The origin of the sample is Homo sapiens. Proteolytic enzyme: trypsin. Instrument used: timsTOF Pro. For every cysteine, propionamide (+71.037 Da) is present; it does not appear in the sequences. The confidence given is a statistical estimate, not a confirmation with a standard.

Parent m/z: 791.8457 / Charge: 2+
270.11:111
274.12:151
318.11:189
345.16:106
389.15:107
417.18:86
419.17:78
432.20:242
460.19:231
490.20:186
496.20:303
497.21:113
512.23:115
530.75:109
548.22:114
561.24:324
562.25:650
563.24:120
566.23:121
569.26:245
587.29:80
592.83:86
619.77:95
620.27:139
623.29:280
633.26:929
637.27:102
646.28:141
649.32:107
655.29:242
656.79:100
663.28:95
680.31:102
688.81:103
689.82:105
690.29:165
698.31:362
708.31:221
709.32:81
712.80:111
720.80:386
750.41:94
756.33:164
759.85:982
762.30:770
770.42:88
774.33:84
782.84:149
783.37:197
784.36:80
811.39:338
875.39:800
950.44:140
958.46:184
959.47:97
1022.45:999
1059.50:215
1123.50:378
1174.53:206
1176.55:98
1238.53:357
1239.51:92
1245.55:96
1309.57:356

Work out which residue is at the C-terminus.
It is arginine (R).

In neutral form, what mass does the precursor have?
Computed: 1581.677 Da. Method: (m/z − 1.00728) × 2.

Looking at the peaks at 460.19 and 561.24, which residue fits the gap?
That is a gap of 101.05, so it matches threonine (T) (residue mass 101.05).

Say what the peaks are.
496.20: y3 +M(ox)CR
633.26: y4 +H
762.30: y5 +E
875.39: y6 +L
1022.45: y7 +F
1123.50: y8 +T
562.25: y8(2+)
1238.53: y9 +D
619.77: y9(2+)
1309.57: y10 +A
655.29: y10(2+)
720.80: y11(2+) +M
756.33: y12(2+) +A
274.12: b3 +AAM
345.16: b4 +A
460.19: b5 +D
561.24: b6 +T
708.31: b7 +F
950.44: b9 +LE
432.20: y3-CH4SO
569.26: y4-CH4SO
698.31: y5-CH4SO
811.39: y6-CH4SO
958.46: y7-CH4SO
1174.53: y9-CH4SO
623.29: y10-CH4SO(2+)
646.28: y10-H2O(2+)
688.81: y11-CH4SO(2+)
690.29: b7-H2O
680.31: a7
759.85: precursor-CH4SO(2+)
782.84: precursor-H2O(2+)
318.11: internal MAD
389.15: internal AMAD
620.27: y9(2+) M+1

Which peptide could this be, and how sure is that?
AAMADTFLEHM(ox)CR - high

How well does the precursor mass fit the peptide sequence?
The deviation from the calculated m/z of 791.8442 is +1.9 ppm.

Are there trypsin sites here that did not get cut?
No site was missed.

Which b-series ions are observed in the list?
b3, b4, b5, b6, b7 and b9.